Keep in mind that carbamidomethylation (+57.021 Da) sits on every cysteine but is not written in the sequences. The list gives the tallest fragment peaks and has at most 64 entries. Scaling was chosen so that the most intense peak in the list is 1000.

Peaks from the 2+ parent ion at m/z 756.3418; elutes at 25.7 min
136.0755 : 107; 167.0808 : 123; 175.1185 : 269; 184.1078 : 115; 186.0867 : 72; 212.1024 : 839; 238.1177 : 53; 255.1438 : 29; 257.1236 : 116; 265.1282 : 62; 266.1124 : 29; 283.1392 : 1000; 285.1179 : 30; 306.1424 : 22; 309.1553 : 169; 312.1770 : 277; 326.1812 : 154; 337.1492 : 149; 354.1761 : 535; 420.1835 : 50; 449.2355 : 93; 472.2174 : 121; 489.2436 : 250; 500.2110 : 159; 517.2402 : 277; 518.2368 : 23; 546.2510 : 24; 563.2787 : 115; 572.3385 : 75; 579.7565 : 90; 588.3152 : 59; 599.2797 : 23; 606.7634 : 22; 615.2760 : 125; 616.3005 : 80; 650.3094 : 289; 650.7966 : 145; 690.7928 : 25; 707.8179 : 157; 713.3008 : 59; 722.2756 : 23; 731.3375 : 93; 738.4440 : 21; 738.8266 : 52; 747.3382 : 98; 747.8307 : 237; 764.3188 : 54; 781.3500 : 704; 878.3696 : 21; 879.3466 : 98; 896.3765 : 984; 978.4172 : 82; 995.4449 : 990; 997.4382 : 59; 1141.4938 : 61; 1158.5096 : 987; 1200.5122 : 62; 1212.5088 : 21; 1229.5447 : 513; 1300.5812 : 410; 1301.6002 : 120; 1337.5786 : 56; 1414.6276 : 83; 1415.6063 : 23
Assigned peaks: 175.12 (y1 +R), 312.18 (y2 +H), 449.24 (y3 +H), 563.28 (y4 +N), 650.31 (y5 +S), 781.35 (y6 +M), 896.38 (y7 +N[Deamidated]), 995.44 (y8 +V), 1158.51 (y9 +Y), 579.76 (y9^2+), 1229.54 (y10 +A), 615.28 (y10^2+), 1300.58 (y11 +A), 650.80 (y11^2+), 1414.63 (y12 +N), 707.82 (y12^2+), 212.10 (b2 +PN), 283.14 (b3 +A), 354.18 (b4 +A), 517.24 (b5 +Y), 731.34 (b7 +VN[Deamidated]), 1200.51 (b11), 546.25 (y4-17), 764.32 (y6-17), 878.37 (y7-18), 879.35 (y7-17), 978.42 (y8-17), 1212.51 (y10-17), 606.76 (y10-17^2+), 265.13 (b3-18), 266.11 (b3-17), 337.15 (b4-17), 500.21 (b5-17), 599.28 (b6-17), 184.11 (a2), 255.14 (a3), 326.18 (a4), 489.24 (a5), 747.34 (p-18^2+), 747.83 (p-17^2+), 186.09 (internal NA), 257.12 (internal NAA), 306.14 (internal AAY), 420.18 (internal NAAY), 136.08 (imm Y)
Peptide: PNAAYVN[Deamidated]MSNHHR
Conf.: almost certain, 99%
Monoisotopic mass: 1510.6735 Da
Error: -3.0 ppm
Taxon: Homo sapiens
Precursor neutral mass: 1510.669 Da
Residues the ladder does not order: none

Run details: Material from Homo sapiens was analysed. Ions fragmented via HCD.